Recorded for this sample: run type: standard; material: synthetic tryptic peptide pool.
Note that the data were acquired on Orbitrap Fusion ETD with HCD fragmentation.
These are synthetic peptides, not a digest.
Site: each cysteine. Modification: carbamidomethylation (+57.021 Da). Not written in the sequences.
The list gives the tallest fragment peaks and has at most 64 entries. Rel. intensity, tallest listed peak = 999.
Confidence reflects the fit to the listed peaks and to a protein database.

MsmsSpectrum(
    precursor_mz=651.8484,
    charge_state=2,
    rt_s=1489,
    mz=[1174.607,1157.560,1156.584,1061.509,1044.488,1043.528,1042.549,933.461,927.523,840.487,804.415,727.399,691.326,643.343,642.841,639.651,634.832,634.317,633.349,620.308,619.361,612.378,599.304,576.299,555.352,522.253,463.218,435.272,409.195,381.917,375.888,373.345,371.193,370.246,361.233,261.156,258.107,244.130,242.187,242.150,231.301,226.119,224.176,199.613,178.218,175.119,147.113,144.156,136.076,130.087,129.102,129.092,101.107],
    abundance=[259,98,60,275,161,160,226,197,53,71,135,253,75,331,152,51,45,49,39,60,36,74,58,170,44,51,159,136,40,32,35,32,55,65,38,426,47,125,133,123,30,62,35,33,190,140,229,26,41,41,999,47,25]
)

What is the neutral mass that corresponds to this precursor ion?
1301.682 Da, from (m/z − 1.00728) × 2.

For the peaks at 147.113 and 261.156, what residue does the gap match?
The interval measures 114.043 and matches asparagine (N), residue mass 114.043.

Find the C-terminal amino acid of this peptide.
Lysine (K)

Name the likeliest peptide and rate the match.
  KLQELDISDNK (prob. 99%)

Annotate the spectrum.
101.107 -> a1+; 129.102 -> y1-H2O+; 130.087 -> y1-NH3+; 147.113 -> y1+; 224.176 -> b2-H2O+; 242.150 -> LQ internal; 242.187 -> b2+; 244.130 -> y2-NH3+; 258.107 -> QE internal; 261.156 -> y2+; 370.246 -> b3+; 371.193 -> LQE internal; 463.218 -> y4+; 522.253 -> y9-H2O++; 576.299 -> y5+; 612.378 -> b5+; 642.841 -> p-H2O++; 643.343 -> p-NH3++; 691.326 -> y6+; 727.399 -> b6+; 804.415 -> y7+; 840.487 -> b7+; 927.523 -> b8+; 933.461 -> y8+; 1042.549 -> b9+; 1043.528 -> y9-H2O+; 1044.488 -> y9-NH3+; 1061.509 -> y9+; 1156.584 -> b10+; 1157.560 -> y10-NH3+; 1174.607 -> y10+

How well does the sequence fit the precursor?
The calculated value is m/z 651.8486, and the resulting error is -0.3 ppm.

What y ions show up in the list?
y1, y2, y4, y5, y6, y7, y8, y9 and y10.

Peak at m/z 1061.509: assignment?
At m/z 1061.509 the ion is y9+, which denotes the last 9 residues (QELDISDNK), charge 1+.